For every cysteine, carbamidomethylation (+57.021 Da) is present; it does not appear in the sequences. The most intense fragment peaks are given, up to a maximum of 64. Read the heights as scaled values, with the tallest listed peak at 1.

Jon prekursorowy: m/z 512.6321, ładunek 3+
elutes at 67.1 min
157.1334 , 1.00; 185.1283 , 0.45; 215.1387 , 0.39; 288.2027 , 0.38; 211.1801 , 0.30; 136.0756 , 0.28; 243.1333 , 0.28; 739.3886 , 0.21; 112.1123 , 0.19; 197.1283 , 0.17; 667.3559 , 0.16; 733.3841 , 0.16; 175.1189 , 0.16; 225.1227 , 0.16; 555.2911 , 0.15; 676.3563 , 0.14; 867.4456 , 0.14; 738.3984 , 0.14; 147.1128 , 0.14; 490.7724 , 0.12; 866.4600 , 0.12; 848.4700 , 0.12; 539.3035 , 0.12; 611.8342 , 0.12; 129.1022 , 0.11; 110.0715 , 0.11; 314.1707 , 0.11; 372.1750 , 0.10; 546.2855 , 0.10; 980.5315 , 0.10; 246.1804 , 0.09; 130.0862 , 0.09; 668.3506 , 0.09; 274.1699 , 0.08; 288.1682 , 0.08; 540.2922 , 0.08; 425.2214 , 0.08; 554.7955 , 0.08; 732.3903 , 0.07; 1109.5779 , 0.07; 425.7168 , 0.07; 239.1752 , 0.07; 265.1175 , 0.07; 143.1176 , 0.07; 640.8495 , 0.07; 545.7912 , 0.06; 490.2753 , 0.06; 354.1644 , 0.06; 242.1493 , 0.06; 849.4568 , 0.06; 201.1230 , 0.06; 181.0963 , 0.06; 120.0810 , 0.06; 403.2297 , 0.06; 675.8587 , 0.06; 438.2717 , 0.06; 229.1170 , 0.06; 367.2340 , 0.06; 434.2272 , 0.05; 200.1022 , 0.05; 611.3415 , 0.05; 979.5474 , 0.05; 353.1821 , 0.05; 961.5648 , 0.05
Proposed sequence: [+26.0157]-VLQAHISDTSVIVK (confidence 0.40)
Neutral mass: 1534.874 Da
Peak identities: imm H = 110.07, y(1)-18 = 129.10, y(1)-17 = 130.09, y(1) = 147.11, a(2) = 211.18, b(2) = 239.18, y(2) = 246.18, b(5)^2 = 288.17, b(3) = 367.23, b(4) = 438.27, y(12)-17^2 = 640.85, y(8) = 848.47, y(9) = 961.56

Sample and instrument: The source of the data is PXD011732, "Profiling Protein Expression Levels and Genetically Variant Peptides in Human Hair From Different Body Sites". Species: Homo sapiens. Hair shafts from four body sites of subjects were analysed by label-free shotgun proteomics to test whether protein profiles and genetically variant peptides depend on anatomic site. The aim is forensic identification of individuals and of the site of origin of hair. Protein digestion was performed with trypsin. Instrument: Q Exactive; fragmentation: HCD.